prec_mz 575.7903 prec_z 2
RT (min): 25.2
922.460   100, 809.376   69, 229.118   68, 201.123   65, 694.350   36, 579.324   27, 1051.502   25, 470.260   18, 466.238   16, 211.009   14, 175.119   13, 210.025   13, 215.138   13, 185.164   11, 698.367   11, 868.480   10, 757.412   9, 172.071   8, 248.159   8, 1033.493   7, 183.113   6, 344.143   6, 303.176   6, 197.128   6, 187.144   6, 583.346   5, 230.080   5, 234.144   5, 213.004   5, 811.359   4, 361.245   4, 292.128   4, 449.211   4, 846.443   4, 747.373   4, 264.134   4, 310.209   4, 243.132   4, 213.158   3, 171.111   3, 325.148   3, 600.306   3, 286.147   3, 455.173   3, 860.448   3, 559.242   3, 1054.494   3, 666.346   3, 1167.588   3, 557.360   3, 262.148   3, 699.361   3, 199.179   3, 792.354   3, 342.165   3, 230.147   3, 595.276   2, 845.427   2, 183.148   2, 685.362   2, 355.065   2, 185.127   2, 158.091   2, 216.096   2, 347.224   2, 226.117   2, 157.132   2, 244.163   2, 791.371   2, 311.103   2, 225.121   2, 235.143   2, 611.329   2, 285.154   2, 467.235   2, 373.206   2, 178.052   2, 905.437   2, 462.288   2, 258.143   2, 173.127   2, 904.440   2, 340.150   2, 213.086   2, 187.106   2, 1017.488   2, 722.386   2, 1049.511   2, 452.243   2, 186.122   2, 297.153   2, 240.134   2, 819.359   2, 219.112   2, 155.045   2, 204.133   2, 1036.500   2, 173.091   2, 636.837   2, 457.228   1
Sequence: VEIDDLYQR
Estimated confidence: 0.99
Runners-up: n/a
Mods: none | Molecular formula: C50H79N13O18 | Precursor mass error: -0.5 ppm | Explained intensity: 63% | Bonds covered: 8 of 8
Annotation:
158.091  y1-NH3
175.119  y1
201.123  a2
215.138  internal EI-CO
225.121  internal EI-H2O
229.118  b2
243.132  internal EI
264.134  internal YQ-CO
286.147  y2-NH3
292.128  internal YQ
303.176  y2
344.143  internal IDD
449.211  y3-NH3
457.228  b4
466.238  y3
579.324  y4
694.350  y5
791.371  y6-H2O
792.354  y6-NH3
809.376  y6
905.437  y7-NH3
922.460  y7
1033.493  y8-H2O
1051.502  y8

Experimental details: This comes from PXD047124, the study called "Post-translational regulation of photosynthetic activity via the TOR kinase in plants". The specimen is from Nicotiana benthamiana. Digestion: trypsin. The instrument was Q Exactive, and the fragmentation method was HCD.